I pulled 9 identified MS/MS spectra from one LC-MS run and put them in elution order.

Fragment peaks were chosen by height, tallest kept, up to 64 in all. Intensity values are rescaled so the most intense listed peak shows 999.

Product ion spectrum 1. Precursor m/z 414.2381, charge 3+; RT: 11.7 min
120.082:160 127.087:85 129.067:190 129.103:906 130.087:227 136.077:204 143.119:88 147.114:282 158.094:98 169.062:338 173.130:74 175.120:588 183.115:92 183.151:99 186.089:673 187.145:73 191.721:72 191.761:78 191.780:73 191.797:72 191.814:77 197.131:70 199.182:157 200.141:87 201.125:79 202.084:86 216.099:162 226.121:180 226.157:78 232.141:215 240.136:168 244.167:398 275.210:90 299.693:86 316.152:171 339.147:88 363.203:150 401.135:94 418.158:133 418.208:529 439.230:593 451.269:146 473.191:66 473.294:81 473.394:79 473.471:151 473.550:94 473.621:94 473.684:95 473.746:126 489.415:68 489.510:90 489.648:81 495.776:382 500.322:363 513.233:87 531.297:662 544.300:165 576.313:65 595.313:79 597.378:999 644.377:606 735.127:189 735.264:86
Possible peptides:
#1 TNSDILPPQKK 99%
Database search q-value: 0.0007
Precursor neutral mass: 1239.692 Da
Residues the ladder does not order: T1-N2, S3-D4, P8-Q9
Interpreted peaks:
147.114 → y1
275.210 → y2
500.322 → y4
597.378 → y5
216.099 → b2
418.158 → b4
129.103 → y1-H2O
130.087 → y1-NH3
401.135 → b4-NH3
513.233 → b5-H2O

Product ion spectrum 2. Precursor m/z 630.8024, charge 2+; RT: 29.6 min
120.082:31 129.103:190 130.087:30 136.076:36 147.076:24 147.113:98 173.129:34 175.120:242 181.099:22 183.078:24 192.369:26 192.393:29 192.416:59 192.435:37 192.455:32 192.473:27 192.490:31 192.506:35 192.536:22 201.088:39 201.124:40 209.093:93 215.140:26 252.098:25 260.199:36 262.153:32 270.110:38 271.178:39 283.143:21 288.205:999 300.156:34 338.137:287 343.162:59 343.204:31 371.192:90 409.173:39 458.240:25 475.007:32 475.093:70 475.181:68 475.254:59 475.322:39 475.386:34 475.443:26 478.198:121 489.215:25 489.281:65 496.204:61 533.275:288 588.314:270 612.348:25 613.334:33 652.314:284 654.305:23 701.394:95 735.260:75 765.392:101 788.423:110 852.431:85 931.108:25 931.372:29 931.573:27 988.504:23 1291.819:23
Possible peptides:
#1 (pyro)-QPEASIGSM(ox)VSR 99%
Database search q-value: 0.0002
Precursor neutral mass: 1259.590 Da
Residues the ladder does not order: Q1-P2, G7-V10
Interpreted peaks:
175.120 → y1
262.153 → y2
652.314 → y6
765.392 → y7
852.431 → y8
209.093 → b2
338.137 → b3
409.173 → b4
496.204 → b5
588.314 → y6-CH4SO
701.394 → y7-CH4SO
478.198 → b5-H2O
181.099 → a2

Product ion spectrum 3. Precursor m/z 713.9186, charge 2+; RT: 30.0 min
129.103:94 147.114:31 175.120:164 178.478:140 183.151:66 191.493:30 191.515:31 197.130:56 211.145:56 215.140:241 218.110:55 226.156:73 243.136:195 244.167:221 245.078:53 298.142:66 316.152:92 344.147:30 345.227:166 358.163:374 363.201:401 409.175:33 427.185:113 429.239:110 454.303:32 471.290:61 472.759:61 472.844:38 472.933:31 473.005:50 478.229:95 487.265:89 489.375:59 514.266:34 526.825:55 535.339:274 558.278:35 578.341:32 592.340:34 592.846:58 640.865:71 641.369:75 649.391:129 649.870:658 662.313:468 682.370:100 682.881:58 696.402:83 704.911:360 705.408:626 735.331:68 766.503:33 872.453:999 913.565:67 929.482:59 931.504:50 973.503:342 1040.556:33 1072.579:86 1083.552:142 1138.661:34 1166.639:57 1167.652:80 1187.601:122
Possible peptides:
#1 ELDRFGVRPLPK 99%
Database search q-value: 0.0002
Precursor neutral mass: 1425.823 Da
Residues the ladder does not order: G6-R8, P9-L10
Interpreted peaks:
147.114 → y1
244.167 → y2
454.303 → y4
766.503 → y7
913.565 → y8
535.339 → y9^2+
592.846 → y10^2+
649.391 → y11^2+
243.136 → b2
358.163 → b3
514.266 → b4
487.265 → b8^2+
592.340 → b10^2+
640.865 → b11^2+
129.103 → y1-H2O
226.156 → y2-H2O
526.825 → y9-NH3^2+
1167.652 → y10-NH3
1166.639 → b10-NH3
215.140 → a2
704.911 → precursor-H2O^2+
705.408 → precursor-NH3^2+
641.369 → b11^2+ M+1

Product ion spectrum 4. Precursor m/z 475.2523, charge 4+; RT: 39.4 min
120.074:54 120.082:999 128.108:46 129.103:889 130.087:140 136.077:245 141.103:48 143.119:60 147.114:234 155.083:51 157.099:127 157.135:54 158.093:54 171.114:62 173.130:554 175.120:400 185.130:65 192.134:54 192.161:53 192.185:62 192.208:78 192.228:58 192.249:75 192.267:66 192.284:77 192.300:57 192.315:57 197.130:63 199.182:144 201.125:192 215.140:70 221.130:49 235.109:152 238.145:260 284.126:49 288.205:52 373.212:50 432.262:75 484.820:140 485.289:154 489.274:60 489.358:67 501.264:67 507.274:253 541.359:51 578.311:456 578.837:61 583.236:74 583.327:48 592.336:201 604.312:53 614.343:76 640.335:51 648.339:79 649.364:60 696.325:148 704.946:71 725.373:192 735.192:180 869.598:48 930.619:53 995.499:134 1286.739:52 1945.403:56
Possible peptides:
#1 IGDFGLATKVEYDGERK 90%
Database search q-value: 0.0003
Precursor neutral mass: 1896.980 Da
Residues the ladder does not order: I1-G2, D3-L6, A7-K9, V10-Y12, E15-R16
Interpreted peaks:
147.114 → y1
432.262 → y3
489.274 → y4
604.312 → y5
995.499 → y8
648.339 → y11^2+
171.114 → b2
129.103 → y1-H2O
130.087 → y1-NH3
143.119 → a2
120.082 → Imm-F
136.077 → Imm-Y

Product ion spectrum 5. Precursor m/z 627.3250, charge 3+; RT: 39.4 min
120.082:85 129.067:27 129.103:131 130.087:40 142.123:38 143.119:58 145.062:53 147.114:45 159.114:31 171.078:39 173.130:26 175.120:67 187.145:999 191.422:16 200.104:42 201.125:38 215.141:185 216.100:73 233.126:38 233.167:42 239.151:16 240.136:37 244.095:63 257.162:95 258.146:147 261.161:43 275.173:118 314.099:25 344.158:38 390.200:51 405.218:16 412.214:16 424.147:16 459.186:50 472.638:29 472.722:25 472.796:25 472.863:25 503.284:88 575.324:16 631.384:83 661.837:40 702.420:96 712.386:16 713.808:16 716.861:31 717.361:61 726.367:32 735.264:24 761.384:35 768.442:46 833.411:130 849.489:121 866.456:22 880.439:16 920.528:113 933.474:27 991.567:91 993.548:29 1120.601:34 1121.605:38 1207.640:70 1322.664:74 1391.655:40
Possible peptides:
#1 TLSGAQDSEAAFAKLDQK 99%
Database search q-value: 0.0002
Precursor neutral mass: 1878.953 Da
Residues the ladder does not order: T1-L2, S3-G4, A5-Q6
Interpreted peaks:
147.114 → y1
275.173 → y2
390.200 → y3
503.284 → y4
631.384 → y5
702.420 → y6
849.489 → y7
920.528 → y8
991.567 → y9
1120.601 → y10
1207.640 → y11
1322.664 → y12
661.837 → y12^2+
761.384 → y14^2+
833.411 → y16^2+
215.141 → b2
129.103 → y1-H2O
130.087 → y1-NH3
257.162 → y2-H2O
258.146 → y2-NH3
716.861 → y13-H2O^2+
717.361 → y13-NH3^2+
187.145 → a2
129.067 → GA internal
145.062 → SG internal
173.130 → LS-CO internal
200.104 → AQ internal
201.125 → LS internal
216.100 → SGA internal
244.095 → QD internal
344.158 → SGAQ internal
120.082 → Imm-F
1121.605 → y10 M+1

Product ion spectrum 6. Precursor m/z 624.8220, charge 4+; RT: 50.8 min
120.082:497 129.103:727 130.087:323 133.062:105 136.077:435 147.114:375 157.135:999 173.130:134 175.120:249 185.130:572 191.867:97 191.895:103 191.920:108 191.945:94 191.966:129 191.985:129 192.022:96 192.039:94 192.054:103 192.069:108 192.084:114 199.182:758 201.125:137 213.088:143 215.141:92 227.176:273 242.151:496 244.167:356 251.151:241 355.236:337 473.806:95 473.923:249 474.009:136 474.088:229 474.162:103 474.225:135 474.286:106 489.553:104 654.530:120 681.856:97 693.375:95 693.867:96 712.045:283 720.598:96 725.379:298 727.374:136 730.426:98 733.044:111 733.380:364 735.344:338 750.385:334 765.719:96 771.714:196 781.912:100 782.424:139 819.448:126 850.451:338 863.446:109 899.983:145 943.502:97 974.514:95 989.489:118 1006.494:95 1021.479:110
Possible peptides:
#1 LADGPDEVHLSAIATM(ox)ELRDQAK 90%
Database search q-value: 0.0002
Precursor neutral mass: 2495.259 Da
Residues the ladder does not order: L1-A2, G4-E7, A12-T15, M16-E17, L18-A22
Interpreted peaks:
147.114 → y1
730.426 → y6
1006.494 → y8
681.856 → y12^2+
725.379 → y13^2+
781.912 → y14^2+
850.451 → y15^2+
899.983 → y16^2+
733.044 → y20^3+
185.130 → b2
129.103 → y1-H2O
130.087 → y1-NH3
201.125 → y2-NH3
989.489 → y8-NH3
693.375 → y13-CH4SO^2+
157.135 → a2

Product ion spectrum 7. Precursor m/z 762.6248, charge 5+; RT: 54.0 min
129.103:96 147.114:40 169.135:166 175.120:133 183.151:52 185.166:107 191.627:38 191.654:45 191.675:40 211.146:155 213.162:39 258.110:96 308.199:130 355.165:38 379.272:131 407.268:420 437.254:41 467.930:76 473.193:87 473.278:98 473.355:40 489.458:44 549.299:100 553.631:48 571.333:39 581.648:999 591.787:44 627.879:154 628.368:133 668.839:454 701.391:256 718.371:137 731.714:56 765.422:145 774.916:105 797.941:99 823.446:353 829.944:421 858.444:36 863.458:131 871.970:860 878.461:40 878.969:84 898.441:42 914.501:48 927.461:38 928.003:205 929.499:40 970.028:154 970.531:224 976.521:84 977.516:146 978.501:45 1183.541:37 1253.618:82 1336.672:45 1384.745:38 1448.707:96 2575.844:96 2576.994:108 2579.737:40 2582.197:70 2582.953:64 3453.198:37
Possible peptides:
#1 LVPPLVPQRPAQGLM(ox)QEPVPPLVPPEHSELSERR 90%
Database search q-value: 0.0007
Precursor neutral mass: 3808.088 Da
Residues the ladder does not order: L1-V2, L5-E17, P18-V19, P24-R33
Interpreted peaks:
175.120 → y1
1336.672 → y11
668.839 → y11^2+
718.371 → y12^2+
774.916 → y13^2+
823.446 → y14^2+
549.299 → y14^3+
871.970 → y15^2+
581.648 → y15^3+
970.028 → y17^2+
213.162 → b2
407.268 → b4
858.444 → y7-H2O
863.458 → y15-NH3^2+
185.166 → a2
379.272 → a4
183.151 → PL-CO internal
211.146 → PL internal
258.110 → QE internal
308.199 → PPL internal
355.165 → QEP internal
970.531 → y17^2+ M+1

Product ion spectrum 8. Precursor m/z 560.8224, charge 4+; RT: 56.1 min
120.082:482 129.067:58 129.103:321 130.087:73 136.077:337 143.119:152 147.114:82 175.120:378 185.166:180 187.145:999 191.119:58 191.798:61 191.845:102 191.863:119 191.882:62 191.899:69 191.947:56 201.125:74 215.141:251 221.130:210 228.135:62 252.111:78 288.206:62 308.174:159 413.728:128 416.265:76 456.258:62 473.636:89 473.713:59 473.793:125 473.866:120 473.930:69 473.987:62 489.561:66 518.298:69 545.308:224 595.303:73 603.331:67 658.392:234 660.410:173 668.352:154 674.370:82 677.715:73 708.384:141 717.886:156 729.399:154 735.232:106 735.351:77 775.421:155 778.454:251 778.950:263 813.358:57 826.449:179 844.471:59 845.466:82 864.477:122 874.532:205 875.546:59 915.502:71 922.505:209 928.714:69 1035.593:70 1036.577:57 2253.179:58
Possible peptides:
#1 TLVAHYPPVQVLFEKGNLSK 90%
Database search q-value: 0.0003
Precursor neutral mass: 2239.260 Da
Residues the ladder does not order: T1-L2, V3-Y6, P7-V11, F13-K15, G16-S19
Interpreted peaks:
147.114 → y1
518.298 → y5
922.505 → y8
308.174 → y8^3+
1035.593 → y9
778.454 → y14^2+
215.141 → b2
129.103 → y1-H2O
130.087 → y1-NH3
187.145 → a2
120.082 → Imm-F
136.077 → Imm-Y
778.950 → y14^2+ M+1

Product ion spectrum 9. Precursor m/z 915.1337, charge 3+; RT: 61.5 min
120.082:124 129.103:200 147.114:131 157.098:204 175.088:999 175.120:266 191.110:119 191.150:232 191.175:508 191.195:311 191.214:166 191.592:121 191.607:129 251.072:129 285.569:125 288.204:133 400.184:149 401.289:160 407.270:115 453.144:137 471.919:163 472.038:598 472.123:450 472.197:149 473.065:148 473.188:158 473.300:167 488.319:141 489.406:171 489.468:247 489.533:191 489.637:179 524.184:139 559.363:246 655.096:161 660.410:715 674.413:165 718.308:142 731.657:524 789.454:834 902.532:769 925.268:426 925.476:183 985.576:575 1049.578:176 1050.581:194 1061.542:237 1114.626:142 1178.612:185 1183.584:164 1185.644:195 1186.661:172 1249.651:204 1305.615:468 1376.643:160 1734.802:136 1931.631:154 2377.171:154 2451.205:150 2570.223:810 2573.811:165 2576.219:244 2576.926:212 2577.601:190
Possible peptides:
#1 VGAGDSQLKGVSTFM(ox)AEM(ox)LETASILR 99%
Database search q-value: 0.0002
Precursor neutral mass: 2742.379 Da
Residues the ladder does not order: V1-G2, A3-D5, S6-M15
Interpreted peaks:
175.120 → y1
288.204 → y2
401.289 → y3
488.319 → y4
559.363 → y5
660.410 → y6
789.454 → y7
902.532 → y8
1049.578 → y9
1178.612 → y10
1249.651 → y11
157.098 → b2
400.184 → b5
985.576 → y9-CH4SO
2570.223 → y24-NH3
1183.584 → b13-NH3
129.103 → a2
120.082 → Imm-F
1050.581 → y9 M+1

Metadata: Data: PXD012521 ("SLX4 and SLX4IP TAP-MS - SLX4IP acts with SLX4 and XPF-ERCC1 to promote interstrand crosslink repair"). Species of origin: Homo sapiens. Streptavidin then S-protein bead tandem affinity purification from HEK293T lysates; SDS-PAGE, in-gel trypsin digestion; nanoLC (Reprosil C18, 75-min gradient) on Q Exactive Plus, data-dependent MS/MS. Sample conditions: strain: HEK293T; material: cells; treatment: untreated; extract: tandem affinity purification (streptavidin and S-protein beads). Digest: trypsin. MS2 fragmentation method: HCD.